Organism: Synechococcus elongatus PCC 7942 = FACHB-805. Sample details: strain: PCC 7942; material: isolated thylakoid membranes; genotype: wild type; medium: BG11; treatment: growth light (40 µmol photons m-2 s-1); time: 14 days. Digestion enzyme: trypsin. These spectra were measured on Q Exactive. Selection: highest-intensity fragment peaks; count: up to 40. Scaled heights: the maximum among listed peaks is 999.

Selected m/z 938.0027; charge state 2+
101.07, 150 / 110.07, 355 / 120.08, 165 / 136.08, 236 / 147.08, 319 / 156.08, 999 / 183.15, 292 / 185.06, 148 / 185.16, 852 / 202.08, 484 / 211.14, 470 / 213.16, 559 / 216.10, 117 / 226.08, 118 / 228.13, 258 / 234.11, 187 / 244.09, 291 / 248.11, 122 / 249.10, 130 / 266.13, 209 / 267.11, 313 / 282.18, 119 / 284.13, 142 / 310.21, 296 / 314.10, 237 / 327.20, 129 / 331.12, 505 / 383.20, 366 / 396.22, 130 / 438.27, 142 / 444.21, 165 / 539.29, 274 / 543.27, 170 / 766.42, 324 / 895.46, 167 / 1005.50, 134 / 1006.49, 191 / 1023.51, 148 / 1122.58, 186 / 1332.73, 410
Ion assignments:
mz,ion
156.08,y1+
284.13,y2+
383.20,y3+
539.29,y5+
766.42,y8+
895.46,y9+
1023.51,y10+
1122.58,y11+
1332.73,y13+
213.16,b2+
543.27,b5+
266.13,y2-H2O+
267.11,y2-NH3+
1005.50,y10-H2O+
1006.49,y10-NH3+
282.18,b3-H2O+
396.22,b4-H2O+
185.16,a2+
183.15,int(PL-CO)
202.08,int(SN)
211.14,int(PL)
216.10,int(NE-CO)
226.08,int(NE-H2O)
228.13,int(VQ)
244.09,int(NE)
310.21,int(PLV)
327.20,int(VVQ)
331.12,int(SNE)
438.27,int(PLVQ)
444.21,int(LSNE)
101.07,imm(Q)
110.07,imm(H)
Possible sequences: {"VLSNEPLVQEGGIGVVQH": "99%"}
Elemental formula: C82H135N23O27 | Error: +0.6 ppm | Cleavages seen: 10 of 17 | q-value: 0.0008 | Protein match: Ferredoxin--NADP reductase (Synpcc7942_0978, Q31PL1) | Protein positions: 126-143 | Protein's organism: Synechococcus elongatus | Measured neutral mass: 1873.991 Da | Order taken from the database: V1-L2, S3-E5, P6-L7, G11-I13, G14-V15